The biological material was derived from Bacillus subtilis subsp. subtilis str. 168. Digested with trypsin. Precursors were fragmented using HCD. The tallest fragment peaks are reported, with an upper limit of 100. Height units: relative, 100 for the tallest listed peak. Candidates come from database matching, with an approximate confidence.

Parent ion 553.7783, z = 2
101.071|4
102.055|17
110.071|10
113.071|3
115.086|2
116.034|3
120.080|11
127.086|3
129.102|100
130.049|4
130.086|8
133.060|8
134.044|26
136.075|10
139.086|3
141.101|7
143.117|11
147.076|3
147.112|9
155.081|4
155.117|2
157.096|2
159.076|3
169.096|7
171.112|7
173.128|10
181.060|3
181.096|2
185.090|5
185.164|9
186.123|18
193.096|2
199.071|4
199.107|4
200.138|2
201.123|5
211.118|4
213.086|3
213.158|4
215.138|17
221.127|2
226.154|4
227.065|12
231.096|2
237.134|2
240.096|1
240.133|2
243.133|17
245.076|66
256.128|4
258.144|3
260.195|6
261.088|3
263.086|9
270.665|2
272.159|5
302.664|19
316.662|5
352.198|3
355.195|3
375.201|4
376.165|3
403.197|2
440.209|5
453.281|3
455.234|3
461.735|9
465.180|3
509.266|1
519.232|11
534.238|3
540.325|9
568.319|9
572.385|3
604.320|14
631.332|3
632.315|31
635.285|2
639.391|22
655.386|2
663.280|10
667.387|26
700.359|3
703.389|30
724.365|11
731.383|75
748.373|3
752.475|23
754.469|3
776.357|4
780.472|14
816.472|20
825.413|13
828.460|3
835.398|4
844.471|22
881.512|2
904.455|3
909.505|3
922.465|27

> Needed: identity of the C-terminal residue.
Aspartate, i.e. D.

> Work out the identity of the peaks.
134.04 is y1; 263.09 is y2; 519.23 is b5; 632.32 is b6; 316.66 is b6 2+; 731.38 is b7; 844.47 is b8; 116.03 is y1-H2O; 245.08 is y2-H2O; 211.12 is b2-NH3; 455.23 is b5-CH4SO; 568.32 is b6-CH4SO; 667.39 is b7-CH4SO; 780.47 is b8-CH4SO; 909.51 is b9-CH4SO; 604.32 is a6; 703.39 is a7; 816.47 is a8; 102.06 is E immonium

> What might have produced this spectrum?
ARSM(+15.99)GIVIED (secure)

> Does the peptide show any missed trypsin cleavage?
The count is 1, after R2.

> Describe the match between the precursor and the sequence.
That is an error of -1.5 ppm, since the calculated m/z is 553.7792.

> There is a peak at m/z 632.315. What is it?
m/z 632.315 represents b6, namely the first 6 residues (ARSMGI), charge 1+.